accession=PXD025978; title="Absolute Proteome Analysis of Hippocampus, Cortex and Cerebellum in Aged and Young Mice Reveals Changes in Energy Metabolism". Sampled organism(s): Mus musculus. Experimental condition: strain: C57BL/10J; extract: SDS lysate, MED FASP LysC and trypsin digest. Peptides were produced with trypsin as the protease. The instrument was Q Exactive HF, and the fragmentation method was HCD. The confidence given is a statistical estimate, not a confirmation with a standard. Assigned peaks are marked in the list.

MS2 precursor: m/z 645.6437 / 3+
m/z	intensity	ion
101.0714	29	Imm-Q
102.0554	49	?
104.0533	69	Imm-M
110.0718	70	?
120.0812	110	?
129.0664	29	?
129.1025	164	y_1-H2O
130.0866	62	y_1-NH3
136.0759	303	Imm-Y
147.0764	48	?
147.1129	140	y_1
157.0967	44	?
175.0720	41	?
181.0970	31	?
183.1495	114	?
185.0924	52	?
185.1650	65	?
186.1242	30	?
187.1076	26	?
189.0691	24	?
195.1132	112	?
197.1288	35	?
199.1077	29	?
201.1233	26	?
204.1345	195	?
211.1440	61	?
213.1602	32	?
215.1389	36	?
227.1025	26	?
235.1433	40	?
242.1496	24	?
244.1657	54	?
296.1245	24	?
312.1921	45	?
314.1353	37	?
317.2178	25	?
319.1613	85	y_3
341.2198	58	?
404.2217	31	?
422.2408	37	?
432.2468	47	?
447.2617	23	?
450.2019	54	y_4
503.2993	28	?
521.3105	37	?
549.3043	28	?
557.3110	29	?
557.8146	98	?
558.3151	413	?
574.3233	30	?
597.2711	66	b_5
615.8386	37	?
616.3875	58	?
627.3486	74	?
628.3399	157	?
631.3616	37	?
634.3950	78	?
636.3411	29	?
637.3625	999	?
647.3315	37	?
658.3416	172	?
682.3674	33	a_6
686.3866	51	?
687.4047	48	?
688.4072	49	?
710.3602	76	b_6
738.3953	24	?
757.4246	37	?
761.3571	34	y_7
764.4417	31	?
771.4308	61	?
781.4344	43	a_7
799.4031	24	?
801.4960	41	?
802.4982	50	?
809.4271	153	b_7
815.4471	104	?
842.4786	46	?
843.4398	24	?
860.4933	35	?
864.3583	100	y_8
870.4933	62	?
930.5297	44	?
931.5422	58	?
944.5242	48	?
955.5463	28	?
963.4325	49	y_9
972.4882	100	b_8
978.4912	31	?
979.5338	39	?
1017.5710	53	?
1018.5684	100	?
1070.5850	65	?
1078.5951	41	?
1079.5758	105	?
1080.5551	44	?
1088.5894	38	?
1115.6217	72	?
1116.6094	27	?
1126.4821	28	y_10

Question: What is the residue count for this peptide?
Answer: Its length is 17 residues.

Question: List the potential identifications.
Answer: [Gln->pyro-Glu]-QQNSRLVYVCDPVMGDK [probable, 90%] or [Gln->pyro-Glu]-QQNSRLVYVCDPVMDGK [unlikely, 5%]
Two adjacent residues could be the other way round.

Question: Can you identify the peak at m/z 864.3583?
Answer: m/z 864.3583 is labelled y_8, which refers to the last 8 residues (CDPVMGDK), charge 1+.